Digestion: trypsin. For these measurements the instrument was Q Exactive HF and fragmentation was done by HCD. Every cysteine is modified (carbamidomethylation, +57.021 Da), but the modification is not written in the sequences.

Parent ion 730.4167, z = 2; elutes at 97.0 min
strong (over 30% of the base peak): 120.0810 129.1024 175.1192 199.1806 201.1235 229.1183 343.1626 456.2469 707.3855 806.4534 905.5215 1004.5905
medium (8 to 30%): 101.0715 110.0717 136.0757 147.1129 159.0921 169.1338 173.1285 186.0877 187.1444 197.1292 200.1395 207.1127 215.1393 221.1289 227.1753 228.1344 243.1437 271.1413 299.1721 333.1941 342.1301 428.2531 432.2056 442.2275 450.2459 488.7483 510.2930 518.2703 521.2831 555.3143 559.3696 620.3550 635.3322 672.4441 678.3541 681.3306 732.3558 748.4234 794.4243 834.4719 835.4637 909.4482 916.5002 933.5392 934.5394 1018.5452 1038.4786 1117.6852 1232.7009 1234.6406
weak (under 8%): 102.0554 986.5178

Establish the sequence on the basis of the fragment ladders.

The neutral mass is 1458.819 Da for the 2+ precursor at m/z 730.4167.

y ladder, read from the C-terminal end, beginning with water plus a proton (19.018):
y1 175.1192: +156.1014 = R
y? 450.2459: +275.1267 = a gap that could be F + Q, or K + M(+15.99)
y? 521.2831: +71.0372 = A
y? 620.3550: +99.0719 = V
y? 707.3855: +87.0305 = S
y? 806.4534: +99.0679 = V
y? 905.5215: +99.0681 = V
y? 1004.5905: +99.0690 = V
y? 1117.6852: +113.0947 = L/I
Between the last y ion and the whole peptide (MH+): 342.14 = an unread stretch

Reading from the N-terminal end, the b series starts at a proton (1.007):
b2 229.1183: +228.1110 = a gap that could be D + L/I, or E + V, or M + P
b3 343.1626: +114.0443 = N
b4 456.2469: +113.0843 = L/I
b5 555.3143: +99.0674 = V

Together the steps give (228.1110 Da)NLVVVSVA(275.1267 Da)R, with each open stretch written as its mass. Read L as L or I.

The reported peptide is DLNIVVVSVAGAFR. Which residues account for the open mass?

DL weighs 228.111, for the gap of 228.1110.
GAF weighs 275.127, for the gap of 275.1267.
Calculated mass 1458.819 Da; observed 1458.819 Da.

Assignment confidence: confident, 99%
Interpreted peaks: imm F at 120.0810; y1 at 175.1192; internal-LN-CO at 200.1395; a2 at 201.1235; internal-LN at 228.1344; b2 at 229.1183; internal-VAGA at 299.1721; b3 at 343.1626; a4 at 428.2531; y4 at 450.2459; b4 at 456.2469; y5 at 521.2831; b5 at 555.3143; y6 at 620.3550; y7 at 707.3855; y8 at 806.4534; y9 at 905.5215; y10 at 1004.5905; y11 at 1117.6852